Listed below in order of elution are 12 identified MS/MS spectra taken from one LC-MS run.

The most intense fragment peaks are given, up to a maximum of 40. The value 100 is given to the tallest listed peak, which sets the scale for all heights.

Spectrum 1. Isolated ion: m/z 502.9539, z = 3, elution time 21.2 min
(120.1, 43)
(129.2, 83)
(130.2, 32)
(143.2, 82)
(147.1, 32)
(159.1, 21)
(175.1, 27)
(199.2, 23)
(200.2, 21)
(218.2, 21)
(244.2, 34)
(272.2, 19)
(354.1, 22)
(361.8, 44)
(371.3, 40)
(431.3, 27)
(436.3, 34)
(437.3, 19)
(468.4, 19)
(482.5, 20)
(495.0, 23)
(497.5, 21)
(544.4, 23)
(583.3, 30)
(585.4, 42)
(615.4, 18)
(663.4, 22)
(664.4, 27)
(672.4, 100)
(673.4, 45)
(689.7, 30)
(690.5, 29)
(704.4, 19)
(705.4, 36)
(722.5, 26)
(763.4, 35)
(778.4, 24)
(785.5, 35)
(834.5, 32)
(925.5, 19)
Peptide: KGNTALHIGALAGQR
Confidence: 99%
Peak labels: 175.1 (y1); 272.2 (a3); 361.8 (b7^2+); 431.3 (y4); 482.5 (b10^2+); 544.4 (y5); 585.4 (b6); 615.4 (y6); 672.4 (y7); 673.4 (y7 isotope); 704.4 (b7-H2O); 722.5 (b7); 785.5 (y8)

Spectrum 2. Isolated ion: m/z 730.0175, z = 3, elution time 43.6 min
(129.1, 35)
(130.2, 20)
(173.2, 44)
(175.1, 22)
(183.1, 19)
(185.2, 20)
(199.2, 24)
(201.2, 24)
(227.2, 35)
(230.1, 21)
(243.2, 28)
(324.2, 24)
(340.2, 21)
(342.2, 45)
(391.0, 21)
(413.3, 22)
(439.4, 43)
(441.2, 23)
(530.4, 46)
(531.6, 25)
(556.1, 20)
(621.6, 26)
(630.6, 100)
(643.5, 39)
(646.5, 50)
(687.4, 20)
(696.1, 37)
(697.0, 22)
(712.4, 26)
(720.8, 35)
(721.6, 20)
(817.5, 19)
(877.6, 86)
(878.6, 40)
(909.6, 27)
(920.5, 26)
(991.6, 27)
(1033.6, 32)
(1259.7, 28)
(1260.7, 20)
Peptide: (pyro)-QTEVDNQVNDANPHIANIGR
Confidence: 99%
Peak labels: 173.2 (y3^2+); 175.1 (y1); 185.2 (a2); 230.1 (y4^2+); 324.2 (b3-H2O); 342.2 (b3); 391.0 (y7^2+); 413.3 (a4); 439.4 (y8^2+); 441.2 (b4); 530.4 (y5); 556.1 (b5); 643.5 (y6); 646.5 (y12^2+); 696.1 (y13^2+); 877.6 (y8); 878.6 (y8 isotope); 991.6 (y9)

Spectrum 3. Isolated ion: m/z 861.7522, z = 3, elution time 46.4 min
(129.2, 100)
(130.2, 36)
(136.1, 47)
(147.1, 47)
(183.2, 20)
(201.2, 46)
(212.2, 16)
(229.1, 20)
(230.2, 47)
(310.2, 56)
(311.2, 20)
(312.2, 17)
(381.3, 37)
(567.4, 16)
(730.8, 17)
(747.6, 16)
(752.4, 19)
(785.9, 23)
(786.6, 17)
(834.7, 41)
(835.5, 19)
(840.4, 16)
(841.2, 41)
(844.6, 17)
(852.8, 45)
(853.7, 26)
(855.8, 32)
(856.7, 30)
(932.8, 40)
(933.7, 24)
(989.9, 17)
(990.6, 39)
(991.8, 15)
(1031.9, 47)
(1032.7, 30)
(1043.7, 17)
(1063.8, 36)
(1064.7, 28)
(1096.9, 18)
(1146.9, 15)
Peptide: EVTKM(ox)DC(cam)PLGEEDRNLLSVAYK
Confidence: 90%
Peak labels: 129.2 (y1-H2O); 136.1 (Imm-Y); 147.1 (y1); 201.2 (a2); 212.2 (b2-NH3); 229.1 (b2); 310.2 (y2); 381.3 (y3); 567.4 (y5); 747.6 (y13^2+); 785.9 (y20^3+); 852.8 (y15^2+); 855.8 (parent-H2O^3+); 932.8 (y16^2+); 989.9 (y17^2+); 1043.7 (b18-H2O^2+); 1063.8 (y18^2+ or y9)

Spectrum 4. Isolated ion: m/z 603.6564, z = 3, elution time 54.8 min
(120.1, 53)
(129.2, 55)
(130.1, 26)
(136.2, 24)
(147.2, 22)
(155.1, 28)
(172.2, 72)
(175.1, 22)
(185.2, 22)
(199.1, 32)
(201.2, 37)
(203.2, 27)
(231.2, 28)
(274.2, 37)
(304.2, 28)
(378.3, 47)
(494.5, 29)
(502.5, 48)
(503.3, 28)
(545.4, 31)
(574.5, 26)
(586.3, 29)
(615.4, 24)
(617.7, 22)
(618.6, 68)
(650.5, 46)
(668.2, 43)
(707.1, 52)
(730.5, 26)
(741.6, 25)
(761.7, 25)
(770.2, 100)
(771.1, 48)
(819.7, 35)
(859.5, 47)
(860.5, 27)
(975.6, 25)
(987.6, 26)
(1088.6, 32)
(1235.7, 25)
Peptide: GNVGFVFTKEDLVEVR
Confidence: 99%
Peak labels: 120.1 (Imm-F); 136.2 (b3^2+); 155.1 (b2-NH3); 172.2 (b2); 175.1 (y1); 274.2 (y2); 494.5 (y8^2+); 502.5 (y4); 574.5 (b6); 615.4 (y5); 618.6 (y10^2+); 668.2 (y11^2+); 730.5 (y6); 741.6 (y12^2+); 770.2 (y13^2+); 819.7 (y14^2+); 859.5 (y7); 860.5 (y7 isotope); 987.6 (y8); 1088.6 (y9); 1235.7 (y10)

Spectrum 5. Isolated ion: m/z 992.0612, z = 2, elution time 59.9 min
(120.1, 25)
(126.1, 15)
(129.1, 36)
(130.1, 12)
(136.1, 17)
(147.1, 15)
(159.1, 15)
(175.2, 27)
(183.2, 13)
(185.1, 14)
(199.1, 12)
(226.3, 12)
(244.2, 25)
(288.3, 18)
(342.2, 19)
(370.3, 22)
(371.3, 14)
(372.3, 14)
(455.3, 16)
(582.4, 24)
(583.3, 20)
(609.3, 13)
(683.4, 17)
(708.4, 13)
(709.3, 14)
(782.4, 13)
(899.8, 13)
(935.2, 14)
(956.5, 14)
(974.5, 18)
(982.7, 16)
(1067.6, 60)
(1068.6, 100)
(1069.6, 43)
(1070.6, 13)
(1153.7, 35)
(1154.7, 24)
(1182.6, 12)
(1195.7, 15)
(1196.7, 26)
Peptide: IGAQIYALPEDLVEVKPK
Confidence: 90%
Peak labels: 129.1 (y1-H2O); 136.1 (Imm-Y); 147.1 (y1); 226.3 (y2-H2O); 244.2 (y2); 342.2 (a4); 370.3 (b4); 372.3 (y3); 455.3 (a5); 582.4 (y5-H2O); 1153.7 (y10); 1154.7 (y10 isotope)

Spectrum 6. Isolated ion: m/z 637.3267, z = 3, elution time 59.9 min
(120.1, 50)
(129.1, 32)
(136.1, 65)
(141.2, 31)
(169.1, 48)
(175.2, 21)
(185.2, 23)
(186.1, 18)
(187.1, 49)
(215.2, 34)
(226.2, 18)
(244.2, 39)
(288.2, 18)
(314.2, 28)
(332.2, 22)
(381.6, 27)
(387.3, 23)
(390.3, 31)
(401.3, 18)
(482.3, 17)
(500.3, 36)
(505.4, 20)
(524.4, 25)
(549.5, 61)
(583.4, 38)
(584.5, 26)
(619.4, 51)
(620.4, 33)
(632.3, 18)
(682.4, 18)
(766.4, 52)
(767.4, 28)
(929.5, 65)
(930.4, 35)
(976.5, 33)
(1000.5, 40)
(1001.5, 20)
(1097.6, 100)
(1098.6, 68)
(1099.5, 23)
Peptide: ITDAVITVPAYFNDSQR
Confidence: 99%
Peak labels: 120.1 (Imm-F); 136.1 (Imm-Y); 175.2 (y1); 187.1 (a2); 215.2 (b2); 390.3 (y3); 401.3 (b4); 482.3 (b5-H2O or b10-H2O^2+); 500.3 (b5); 505.4 (y4); 549.5 (y9^2+); 619.4 (y5); 766.4 (y6); 767.4 (y6 isotope); 929.5 (y7); 930.4 (y7 isotope); 1000.5 (y8); 1001.5 (y8 isotope); 1097.6 (y9); 1098.6 (y9 isotope)

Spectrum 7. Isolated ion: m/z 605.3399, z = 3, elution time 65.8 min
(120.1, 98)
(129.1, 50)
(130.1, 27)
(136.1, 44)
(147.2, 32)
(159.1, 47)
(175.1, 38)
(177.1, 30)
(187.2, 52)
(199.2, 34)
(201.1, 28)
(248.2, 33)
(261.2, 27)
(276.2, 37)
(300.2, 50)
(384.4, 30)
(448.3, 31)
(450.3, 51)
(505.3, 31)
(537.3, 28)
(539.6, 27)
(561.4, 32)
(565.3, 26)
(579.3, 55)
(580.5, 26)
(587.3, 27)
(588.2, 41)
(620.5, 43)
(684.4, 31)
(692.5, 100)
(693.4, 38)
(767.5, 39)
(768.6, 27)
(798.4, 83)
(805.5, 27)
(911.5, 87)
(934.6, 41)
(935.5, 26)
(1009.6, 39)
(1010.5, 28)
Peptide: LRVPPGFQNILEGFAR
Confidence: 99%
Peak labels: 120.1 (Imm-F); 136.1 (b2^2+); 175.1 (y1); 384.4 (b7^2+); 448.3 (b8^2+ or b4-H2O); 450.3 (y4); 505.3 (b9^2+); 579.3 (y5); 580.5 (y5 isotope); 620.5 (b6); 692.5 (y6); 693.4 (y6 isotope); 767.5 (b7); 805.5 (y7); 1009.6 (b9); 1010.5 (b9 isotope)

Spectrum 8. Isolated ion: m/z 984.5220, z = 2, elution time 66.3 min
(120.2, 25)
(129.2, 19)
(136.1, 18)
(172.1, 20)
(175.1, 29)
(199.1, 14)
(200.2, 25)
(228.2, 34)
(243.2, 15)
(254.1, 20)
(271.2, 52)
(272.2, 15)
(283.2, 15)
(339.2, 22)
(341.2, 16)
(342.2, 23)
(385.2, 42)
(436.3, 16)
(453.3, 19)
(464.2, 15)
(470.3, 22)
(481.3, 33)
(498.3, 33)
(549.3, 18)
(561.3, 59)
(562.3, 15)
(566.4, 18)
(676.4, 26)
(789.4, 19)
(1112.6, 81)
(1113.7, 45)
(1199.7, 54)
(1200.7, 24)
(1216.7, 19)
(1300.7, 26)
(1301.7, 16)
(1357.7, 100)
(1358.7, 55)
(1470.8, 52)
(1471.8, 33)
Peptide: NGVNILGTSPLLIDAAEDR
Confidence: 99%
Peak labels: 172.1 (b2); 175.1 (y1); 243.2 (a3); 254.1 (b3-NH3); 271.2 (b3); 385.2 (b4); 470.3 (a5); 481.3 (b5-NH3); 498.3 (b5); 561.3 (y5); 562.3 (y5 isotope); 676.4 (y6); 789.4 (y7); 1112.6 (y10); 1113.7 (y10 isotope); 1199.7 (y11); 1200.7 (y11 isotope); 1300.7 (y12); 1301.7 (y12 isotope); 1357.7 (y13); 1358.7 (y13 isotope); 1470.8 (y14); 1471.8 (y14 isotope)

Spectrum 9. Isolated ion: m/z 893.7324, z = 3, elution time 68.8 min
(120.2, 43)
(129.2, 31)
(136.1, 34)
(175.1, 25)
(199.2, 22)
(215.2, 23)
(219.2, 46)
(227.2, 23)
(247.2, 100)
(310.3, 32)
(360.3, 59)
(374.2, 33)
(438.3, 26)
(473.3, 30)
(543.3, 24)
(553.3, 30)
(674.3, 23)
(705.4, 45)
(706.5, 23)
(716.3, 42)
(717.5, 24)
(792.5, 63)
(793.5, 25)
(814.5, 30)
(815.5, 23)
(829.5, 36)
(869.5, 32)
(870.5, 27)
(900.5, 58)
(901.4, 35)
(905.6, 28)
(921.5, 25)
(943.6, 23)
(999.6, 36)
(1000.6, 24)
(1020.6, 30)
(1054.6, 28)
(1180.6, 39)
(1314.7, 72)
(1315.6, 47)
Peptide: DESTGALGDNDPIDVC(cam)DISTMVAQR
Confidence: 90%
Peak labels: 175.1 (y1); 227.2 (b2-H2O); 374.2 (y3); 473.3 (y4); 543.3 (b6-H2O); 674.3 (b7); 705.4 (y6); 706.5 (y6 isotope); 792.5 (y7); 793.5 (y7 isotope); 905.6 (y8); 1020.6 (y9); 1180.6 (y10)

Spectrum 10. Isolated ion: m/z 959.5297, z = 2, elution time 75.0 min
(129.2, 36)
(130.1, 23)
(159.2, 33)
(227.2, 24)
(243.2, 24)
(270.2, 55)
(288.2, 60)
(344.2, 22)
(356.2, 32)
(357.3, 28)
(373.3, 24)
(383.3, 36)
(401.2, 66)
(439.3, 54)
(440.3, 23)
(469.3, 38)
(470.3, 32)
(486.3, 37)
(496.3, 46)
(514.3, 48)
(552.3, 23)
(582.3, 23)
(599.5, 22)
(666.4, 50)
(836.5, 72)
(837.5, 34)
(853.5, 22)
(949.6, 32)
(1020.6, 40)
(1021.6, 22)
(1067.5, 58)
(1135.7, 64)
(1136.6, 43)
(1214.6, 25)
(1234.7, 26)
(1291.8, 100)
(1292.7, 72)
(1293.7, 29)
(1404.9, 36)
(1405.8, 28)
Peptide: GTELLLGVDALGLNIYEK
Confidence: 99%
Peak labels: 129.2 (y1-H2O); 159.2 (b2); 270.2 (b3-H2O); 288.2 (b3); 373.3 (a4); 383.3 (b4-H2O); 401.2 (b4); 439.3 (y3); 486.3 (a5); 496.3 (b5-H2O); 514.3 (b5); 552.3 (y4); 599.5 (a6); 666.4 (y5); 836.5 (y7); 837.5 (y7 isotope); 949.6 (y8); 1020.6 (y9); 1021.6 (y9 isotope); 1135.7 (y10); 1136.6 (y10 isotope); 1234.7 (y11); 1291.8 (y12); 1292.7 (y12 isotope); 1404.9 (y13); 1405.8 (y13 isotope)

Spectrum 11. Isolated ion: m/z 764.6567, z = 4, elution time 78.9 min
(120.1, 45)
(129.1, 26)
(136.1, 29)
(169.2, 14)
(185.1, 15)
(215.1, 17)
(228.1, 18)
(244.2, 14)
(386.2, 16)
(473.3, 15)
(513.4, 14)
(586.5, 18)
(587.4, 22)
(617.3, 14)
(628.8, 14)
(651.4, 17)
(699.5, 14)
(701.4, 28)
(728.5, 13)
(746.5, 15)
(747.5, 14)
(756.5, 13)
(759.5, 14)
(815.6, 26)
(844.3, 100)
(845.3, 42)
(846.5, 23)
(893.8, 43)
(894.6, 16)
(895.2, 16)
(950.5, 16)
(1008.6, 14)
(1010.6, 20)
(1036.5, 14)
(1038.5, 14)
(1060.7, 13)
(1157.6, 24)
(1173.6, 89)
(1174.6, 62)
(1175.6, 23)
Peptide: ELAAQPDIDGFLVGGASLKPEFVDIINAR
Confidence: 90%
Peak labels: 120.1 (Imm-F); 215.1 (a2); 473.3 (y4); 513.4 (b5); 586.5 (y5); 587.4 (y10^2+); 651.4 (y11^2+); 701.4 (y6); 815.6 (y15^2+); 844.3 (y16^2+); 893.8 (y17^2+); 950.5 (y18^2+); 1010.6 (b10); 1157.6 (b11); 1173.6 (y10); 1174.6 (y10 isotope)

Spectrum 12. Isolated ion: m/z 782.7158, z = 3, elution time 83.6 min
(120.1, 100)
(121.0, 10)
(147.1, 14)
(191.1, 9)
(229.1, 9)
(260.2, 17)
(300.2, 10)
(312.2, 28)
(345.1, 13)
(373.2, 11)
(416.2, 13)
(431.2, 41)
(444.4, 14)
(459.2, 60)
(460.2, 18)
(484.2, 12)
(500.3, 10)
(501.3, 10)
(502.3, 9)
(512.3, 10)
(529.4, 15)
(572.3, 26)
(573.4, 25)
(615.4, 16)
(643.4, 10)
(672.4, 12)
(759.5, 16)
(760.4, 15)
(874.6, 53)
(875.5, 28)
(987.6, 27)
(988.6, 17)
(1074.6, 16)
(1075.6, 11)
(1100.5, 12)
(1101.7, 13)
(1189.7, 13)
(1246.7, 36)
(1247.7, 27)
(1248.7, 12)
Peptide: (pyro)-QEAFLADDNLGDSLDSVEALIK
Confidence: 99%
Peak labels: 120.1 (Imm-F); 147.1 (y1); 260.2 (y2); 312.2 (b3); 373.2 (y3); 431.2 (a4); 444.4 (y4); 459.2 (b4); 460.2 (b4 isotope); 572.3 (b5); 573.4 (y5); 643.4 (b6); 672.4 (y6); 759.5 (y7); 874.6 (y8); 875.5 (y8 isotope); 987.6 (y9 or b19^2+); 1074.6 (y10); 1075.6 (y10 isotope); 1100.5 (b10); 1189.7 (y11); 1246.7 (y12); 1247.7 (y12 isotope)

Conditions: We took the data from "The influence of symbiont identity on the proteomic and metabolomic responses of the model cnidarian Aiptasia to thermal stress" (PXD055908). This sample is of Exaiptasia diaphana origin. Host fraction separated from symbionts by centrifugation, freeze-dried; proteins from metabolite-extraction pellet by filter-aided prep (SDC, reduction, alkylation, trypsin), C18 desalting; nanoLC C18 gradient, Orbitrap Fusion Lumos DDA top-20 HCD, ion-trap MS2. Experimental condition: material: host tissue fraction (symbionts removed). Digested with trypsin. Fragment spectra were generated by HCD and measured on Orbitrap Fusion Lumos. The fragment scans are low resolution (about ±0.5 m/z).